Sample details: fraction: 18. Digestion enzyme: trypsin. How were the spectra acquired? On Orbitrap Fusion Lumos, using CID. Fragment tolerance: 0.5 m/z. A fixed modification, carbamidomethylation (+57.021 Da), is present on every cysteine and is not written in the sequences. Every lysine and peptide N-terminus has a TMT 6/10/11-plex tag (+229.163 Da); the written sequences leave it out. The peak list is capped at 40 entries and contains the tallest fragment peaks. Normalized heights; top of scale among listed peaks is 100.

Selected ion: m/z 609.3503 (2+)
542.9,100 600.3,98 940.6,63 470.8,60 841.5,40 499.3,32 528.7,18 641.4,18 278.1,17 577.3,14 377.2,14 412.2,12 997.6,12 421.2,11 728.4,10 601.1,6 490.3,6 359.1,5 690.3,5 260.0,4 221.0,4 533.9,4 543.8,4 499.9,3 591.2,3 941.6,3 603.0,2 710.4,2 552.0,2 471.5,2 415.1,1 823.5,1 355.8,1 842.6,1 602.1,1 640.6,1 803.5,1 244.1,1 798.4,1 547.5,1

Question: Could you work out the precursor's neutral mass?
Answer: It is 1216.686 Da, since (m/z − 1.00728) × 2 gives that value.

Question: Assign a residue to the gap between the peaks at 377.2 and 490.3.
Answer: gap=113.1; residue=leucine or isoleucine (L/I); residue mass=113.1

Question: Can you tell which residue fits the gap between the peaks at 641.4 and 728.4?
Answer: Difference 87.0, in line with serine (S) (residue mass 87.0).

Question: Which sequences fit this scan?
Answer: NALLSLVGSD - near certain

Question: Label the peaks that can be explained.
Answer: 600.3 (parent-H2O 2+), 940.6 (b7), 841.5 (b6), 641.4 (b4), 278.1 (y3), 577.3 (y6), 377.2 (y4), 997.6 (b8), 728.4 (b5), 490.3 (y5), 359.1 (y4-H2O), 690.3 (y7), 260.0 (y3-H2O), 221.0 (y2), 941.6 (b7 13C), 710.4 (b5-H2O), 823.5 (b6-H2O), 842.6 (b6 13C)

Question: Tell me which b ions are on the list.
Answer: b4, b5, b6, b7 and b8.

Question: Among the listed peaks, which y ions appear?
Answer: y2, y3, y4, y5, y6 and y7.